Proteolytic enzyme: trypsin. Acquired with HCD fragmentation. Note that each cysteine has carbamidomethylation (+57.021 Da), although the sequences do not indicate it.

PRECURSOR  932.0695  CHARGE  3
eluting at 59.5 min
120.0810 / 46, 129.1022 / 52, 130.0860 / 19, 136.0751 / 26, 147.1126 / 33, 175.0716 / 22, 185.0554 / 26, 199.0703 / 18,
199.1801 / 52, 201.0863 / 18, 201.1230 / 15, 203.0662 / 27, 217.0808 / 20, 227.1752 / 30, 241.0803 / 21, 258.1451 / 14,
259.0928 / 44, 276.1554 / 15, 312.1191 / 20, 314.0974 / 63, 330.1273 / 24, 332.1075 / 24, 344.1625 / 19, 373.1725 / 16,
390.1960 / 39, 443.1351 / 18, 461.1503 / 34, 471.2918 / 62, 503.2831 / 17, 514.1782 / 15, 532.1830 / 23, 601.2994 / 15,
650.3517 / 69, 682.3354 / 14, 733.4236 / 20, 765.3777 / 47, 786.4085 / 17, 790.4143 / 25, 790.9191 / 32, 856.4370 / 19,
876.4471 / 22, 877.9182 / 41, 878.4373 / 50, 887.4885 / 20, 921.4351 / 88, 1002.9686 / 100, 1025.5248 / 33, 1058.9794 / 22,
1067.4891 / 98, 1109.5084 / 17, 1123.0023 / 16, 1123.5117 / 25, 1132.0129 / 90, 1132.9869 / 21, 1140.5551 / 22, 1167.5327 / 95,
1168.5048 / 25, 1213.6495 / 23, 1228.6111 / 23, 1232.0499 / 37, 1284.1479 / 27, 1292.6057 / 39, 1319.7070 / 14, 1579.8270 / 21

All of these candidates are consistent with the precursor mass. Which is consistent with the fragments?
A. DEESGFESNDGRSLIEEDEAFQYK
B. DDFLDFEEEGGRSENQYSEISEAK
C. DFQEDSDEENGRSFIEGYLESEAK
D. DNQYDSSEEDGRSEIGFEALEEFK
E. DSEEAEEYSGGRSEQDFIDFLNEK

Answer: E

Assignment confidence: 0.99
Marked peaks:
120.0810,immonium F
129.1022,y1-H2O
130.0860,y1-NH3
136.0751,immonium Y
147.1126,y1
175.0716,a2
185.0554,b2-H2O
199.0703,int. SE-H2O
201.0863,int. EA
203.0662,b2
217.0808,int. SE
241.0803,int. EE-H2O
258.1451,y2-H2O
259.0928,int. EE
276.1554,y2
312.1191,int. EEA-H2O
314.0974,b3-H2O
330.1273,int. EEA
332.1075,b3
373.1725,y3-NH3
390.1960,y3
443.1351,b4-H2O
461.1503,b4
503.2831,y4
514.1782,b5-H2O
532.1830,b5
650.3517,y5
765.3777,y6
877.9182,y15^2+
921.4351,y16^2+
1002.9686,y17^2+
1025.5248,y8
1058.9794,y18-NH3^2+
1067.4891,y18^2+
1123.0023,y19-H2O^2+
1123.5117,y19-H2O^2+ 13C
1132.0129,y19^2+
1140.5551,y9
1167.5327,y20^2+
1232.0499,y21^2+